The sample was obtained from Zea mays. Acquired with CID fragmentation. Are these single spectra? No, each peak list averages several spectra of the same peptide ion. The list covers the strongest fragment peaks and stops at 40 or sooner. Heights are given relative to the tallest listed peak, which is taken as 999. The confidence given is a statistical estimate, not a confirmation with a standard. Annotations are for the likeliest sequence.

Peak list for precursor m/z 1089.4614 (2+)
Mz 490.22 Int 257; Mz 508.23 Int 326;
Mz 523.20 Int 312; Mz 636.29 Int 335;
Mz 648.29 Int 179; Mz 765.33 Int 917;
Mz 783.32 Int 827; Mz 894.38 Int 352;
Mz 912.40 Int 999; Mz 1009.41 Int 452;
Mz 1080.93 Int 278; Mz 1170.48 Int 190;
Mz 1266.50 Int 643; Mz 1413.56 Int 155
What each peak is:
523.20: y4
783.32: y6 +PY
1009.41: y8 +PE
1413.56: y11 +FPC[+57.0215]
508.23: b5
636.29: b6 +Q
765.33: b7 +E
912.40: b8 +F
1266.50: b11 +PC[+57.0215]P
490.22: b5-H2O
894.38: b8-H2O
1080.93: parent-NH3^2
Leading candidate: TYTAAQEFPC[+57.0215]PEPYEC[+57.0215]SK
Est. probability: 0.90
Formula: C95H136N22O33S2 | Explained intensity: 94% | Order not fixed by the main ion series: T1-A5, P9-C10, P13-Y14, E15-K18